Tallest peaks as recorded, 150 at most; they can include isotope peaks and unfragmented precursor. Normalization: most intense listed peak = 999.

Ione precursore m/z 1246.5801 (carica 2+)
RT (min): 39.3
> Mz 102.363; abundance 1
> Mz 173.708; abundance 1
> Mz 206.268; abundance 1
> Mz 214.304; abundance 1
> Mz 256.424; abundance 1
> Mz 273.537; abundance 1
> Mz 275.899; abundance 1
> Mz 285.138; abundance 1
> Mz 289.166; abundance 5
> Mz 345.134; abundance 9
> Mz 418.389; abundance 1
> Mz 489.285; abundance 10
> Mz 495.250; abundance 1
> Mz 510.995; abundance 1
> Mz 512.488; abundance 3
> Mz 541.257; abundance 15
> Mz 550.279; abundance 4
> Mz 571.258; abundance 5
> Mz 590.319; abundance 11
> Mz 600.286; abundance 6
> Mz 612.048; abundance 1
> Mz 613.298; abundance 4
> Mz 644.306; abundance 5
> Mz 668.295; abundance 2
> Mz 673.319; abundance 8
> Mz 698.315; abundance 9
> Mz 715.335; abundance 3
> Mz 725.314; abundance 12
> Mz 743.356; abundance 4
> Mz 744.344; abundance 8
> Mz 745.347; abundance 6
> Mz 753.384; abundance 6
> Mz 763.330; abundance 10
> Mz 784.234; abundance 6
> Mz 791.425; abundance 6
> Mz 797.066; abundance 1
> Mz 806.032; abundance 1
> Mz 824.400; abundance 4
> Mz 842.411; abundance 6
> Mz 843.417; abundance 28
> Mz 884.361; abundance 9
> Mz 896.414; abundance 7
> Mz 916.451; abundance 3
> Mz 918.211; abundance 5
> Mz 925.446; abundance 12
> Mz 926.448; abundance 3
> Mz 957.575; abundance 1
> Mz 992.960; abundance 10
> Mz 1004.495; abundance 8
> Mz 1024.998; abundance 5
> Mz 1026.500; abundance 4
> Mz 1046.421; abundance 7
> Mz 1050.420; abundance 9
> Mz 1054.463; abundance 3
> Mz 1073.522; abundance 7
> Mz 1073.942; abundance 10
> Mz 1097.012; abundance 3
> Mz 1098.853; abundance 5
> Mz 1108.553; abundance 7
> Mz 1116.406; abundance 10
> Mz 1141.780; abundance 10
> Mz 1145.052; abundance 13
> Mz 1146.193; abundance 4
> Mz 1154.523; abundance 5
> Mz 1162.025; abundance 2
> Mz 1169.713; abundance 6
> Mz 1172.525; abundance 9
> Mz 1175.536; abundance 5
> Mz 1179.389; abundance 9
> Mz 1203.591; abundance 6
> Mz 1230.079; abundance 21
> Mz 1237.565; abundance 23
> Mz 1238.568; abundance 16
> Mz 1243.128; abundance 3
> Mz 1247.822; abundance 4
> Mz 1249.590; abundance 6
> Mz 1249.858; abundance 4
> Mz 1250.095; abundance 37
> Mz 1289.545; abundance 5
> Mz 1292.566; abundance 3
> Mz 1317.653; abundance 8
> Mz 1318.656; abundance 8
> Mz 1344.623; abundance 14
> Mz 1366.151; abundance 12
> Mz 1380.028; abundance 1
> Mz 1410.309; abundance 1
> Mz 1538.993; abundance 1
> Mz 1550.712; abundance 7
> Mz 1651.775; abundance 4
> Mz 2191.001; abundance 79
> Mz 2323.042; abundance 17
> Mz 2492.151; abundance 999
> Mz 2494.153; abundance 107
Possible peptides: {"AVMPDGTAVTTMDAQSYYTTVGGR": "low, 60%", "other": "low, 40%"}
Ion assignments:
ion	m/z
y3	289.166
y5	489.285
b6	571.258
y6	590.319
y7	753.384
b9-H2O	824.400
b9	842.411
y8	916.451
b10-H2O	925.446
b10-H2O isotope	926.448
b11-H2O	1026.500
b12	1175.536
prec-H2O 2+	1237.565
y21	2191.001
prec	2492.151

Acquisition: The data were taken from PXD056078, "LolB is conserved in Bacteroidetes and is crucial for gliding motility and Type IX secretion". Species: Flavobacterium johnsoniae. The protein sample was treated with trypsin for digestion. Instrument for these spectra: timsTOF Pro.